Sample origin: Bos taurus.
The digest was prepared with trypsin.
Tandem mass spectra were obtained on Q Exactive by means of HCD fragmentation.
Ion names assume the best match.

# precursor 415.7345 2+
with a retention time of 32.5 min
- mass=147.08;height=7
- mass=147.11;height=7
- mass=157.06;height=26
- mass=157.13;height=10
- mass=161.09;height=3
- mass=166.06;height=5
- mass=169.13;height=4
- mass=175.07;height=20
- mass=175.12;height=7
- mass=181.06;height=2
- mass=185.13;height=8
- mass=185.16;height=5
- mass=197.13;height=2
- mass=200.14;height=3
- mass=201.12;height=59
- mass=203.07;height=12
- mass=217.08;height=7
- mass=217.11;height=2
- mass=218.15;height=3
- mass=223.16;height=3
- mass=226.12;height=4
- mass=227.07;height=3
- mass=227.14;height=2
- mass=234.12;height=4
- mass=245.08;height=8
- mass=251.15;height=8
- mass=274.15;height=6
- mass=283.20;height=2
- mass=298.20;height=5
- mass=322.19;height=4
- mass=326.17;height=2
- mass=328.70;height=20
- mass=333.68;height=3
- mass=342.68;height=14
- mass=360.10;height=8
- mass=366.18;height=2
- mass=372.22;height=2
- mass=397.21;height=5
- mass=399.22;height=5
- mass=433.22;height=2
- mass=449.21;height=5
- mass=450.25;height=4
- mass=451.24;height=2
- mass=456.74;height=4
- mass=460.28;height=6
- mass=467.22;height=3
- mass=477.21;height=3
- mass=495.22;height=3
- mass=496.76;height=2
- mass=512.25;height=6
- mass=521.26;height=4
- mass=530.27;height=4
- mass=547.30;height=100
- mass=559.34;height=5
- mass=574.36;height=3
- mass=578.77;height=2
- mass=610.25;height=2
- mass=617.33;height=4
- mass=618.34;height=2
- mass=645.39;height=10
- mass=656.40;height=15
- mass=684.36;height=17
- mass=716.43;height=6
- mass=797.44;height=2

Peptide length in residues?
A total of 8 residues.

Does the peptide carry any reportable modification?
None to report.

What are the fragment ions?
a(2)	147.08
y(1)	147.11
b(2)-18	157.06
b(2)	175.07
int(PVE)	326.17
y(6)^2	328.70
y(7)^2	372.22
int(PVEA)	397.21
y(4)	460.28
y(5)	559.34
y(6)	656.40
b(7)	684.36

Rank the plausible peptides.
SSPVEALK (0.98)